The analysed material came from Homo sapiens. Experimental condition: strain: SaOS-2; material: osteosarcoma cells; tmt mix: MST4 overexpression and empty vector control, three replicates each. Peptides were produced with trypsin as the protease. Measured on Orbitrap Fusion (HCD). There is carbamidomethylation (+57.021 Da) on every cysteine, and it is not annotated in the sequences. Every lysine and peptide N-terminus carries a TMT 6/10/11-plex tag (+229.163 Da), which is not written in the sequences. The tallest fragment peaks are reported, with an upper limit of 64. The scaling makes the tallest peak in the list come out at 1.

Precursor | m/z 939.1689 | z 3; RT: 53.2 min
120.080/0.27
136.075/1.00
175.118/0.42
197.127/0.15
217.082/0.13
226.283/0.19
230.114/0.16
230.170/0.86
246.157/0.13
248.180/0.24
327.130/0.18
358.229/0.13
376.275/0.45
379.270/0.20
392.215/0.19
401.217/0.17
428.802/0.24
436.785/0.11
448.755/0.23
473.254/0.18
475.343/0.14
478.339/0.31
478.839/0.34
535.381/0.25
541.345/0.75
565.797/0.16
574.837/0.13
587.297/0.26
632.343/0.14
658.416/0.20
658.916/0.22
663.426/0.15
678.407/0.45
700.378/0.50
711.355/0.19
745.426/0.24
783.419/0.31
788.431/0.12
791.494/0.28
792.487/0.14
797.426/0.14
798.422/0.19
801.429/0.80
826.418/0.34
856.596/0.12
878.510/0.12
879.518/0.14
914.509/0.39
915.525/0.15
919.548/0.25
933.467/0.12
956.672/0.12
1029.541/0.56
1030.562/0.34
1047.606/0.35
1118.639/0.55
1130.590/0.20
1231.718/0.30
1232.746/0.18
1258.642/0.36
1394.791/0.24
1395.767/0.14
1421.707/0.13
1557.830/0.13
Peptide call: QDNLTIDTQYYLAQQIHPVVAR
Chance of being right: 99%
Could also be: none
Mods: only the fixed ones; Formula: C123[13C]4H200N33[15N]O38; Calculated monoisotopic mass: 2814.4867 Da; Precursor mass error: -0.7 ppm; Cleavages seen: 19 of 21; Precursor neutral mass: 2814.485 Da; Order not shown by the fragments: P18-V20
Peaks accounted for: Y immonium = 136.075, y1 = 175.118, int PV = 197.127, int DT = 217.082, int TQ = 230.114, intact tag = 230.170, y2 = 246.157, b1 = 358.229, b2 = 473.254, y5 = 541.345, b3 = 587.297, y6 = 678.407, b4 = 700.378, b5-H2O = 783.419, y7 = 791.494, b5 = 801.429, b6 = 914.509, y8 = 919.548, b7 = 1029.541, y9-NH3 = 1030.562, y9 = 1047.606, y10 = 1118.639, b8 = 1130.590, y11 = 1231.718, b9 = 1258.642, y12 = 1394.791, b10 = 1421.707, y13 = 1557.830